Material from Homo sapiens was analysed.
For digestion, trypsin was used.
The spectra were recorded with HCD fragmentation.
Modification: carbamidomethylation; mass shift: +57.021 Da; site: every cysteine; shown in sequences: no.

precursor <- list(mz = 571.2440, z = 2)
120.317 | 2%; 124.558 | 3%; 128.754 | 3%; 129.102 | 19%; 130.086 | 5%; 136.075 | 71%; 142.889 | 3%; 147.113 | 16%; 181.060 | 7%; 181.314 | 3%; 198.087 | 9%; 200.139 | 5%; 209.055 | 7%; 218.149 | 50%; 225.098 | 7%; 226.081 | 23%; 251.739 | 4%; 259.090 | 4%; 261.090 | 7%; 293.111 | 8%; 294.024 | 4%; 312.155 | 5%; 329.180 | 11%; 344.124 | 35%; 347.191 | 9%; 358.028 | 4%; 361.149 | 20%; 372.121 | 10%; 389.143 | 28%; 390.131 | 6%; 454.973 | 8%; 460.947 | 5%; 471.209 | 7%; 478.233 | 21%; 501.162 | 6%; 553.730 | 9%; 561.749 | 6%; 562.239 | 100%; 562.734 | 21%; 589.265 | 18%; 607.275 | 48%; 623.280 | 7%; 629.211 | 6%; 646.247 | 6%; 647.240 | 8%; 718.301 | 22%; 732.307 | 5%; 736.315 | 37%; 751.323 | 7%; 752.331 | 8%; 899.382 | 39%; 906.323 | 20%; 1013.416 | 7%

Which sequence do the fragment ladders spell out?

For precursor m/z 571.2440 and charge 2+: neutral mass 1140.473 Da.

y-ion series, C-terminus onward, starting at 19.018 (water plus a proton):
y1 147.113: +128.095 = K
y2 218.149: +71.036 = A
y3 347.191: +129.042 = maybe E
y4 478.233: +131.042 = M
y5 607.275: +129.042 = E
y6 736.315: +129.040 = E
y7 899.382: +163.067 = Y
y8 1013.416: +114.034 = N
MH+ minus the last y ion: 128.06 = Q

Result: QNYEEM<gap 129.042>AK, incomplete where a mass is shown.

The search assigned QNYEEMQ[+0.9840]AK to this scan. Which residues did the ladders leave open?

Gap 129.042 -> Q[+0.9840] (129.043)
The whole peptide comes to 1140.476 Da, against 1140.473 measured.

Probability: 99%
Matched peaks: 562.24 p-H2O++, 136.08 imm Y, 218.15 y2, 607.28 y5, 899.38 y7, 736.32 y6, 389.14 b3-NH3, 226.08 b2-NH3, 718.30 y6-H2O, 478.23 y4, 562.73 p-NH3++, 906.32 b7-H2O, 129.10 y1-H2O, 589.27 y5-H2O, 147.11 y1, 329.18 y3-H2O, 372.12 EEM-H2O internal, 347.19 y3, 293.11 YE internal, 647.24 b5-NH3, 225.10 b2-H2O, 261.09 EM internal, 1013.42 y8, 646.25 b5-H2O, 390.13 EEM internal, 130.09 y1-NH3, 200.14 y2-H2O, 259.09 EE internal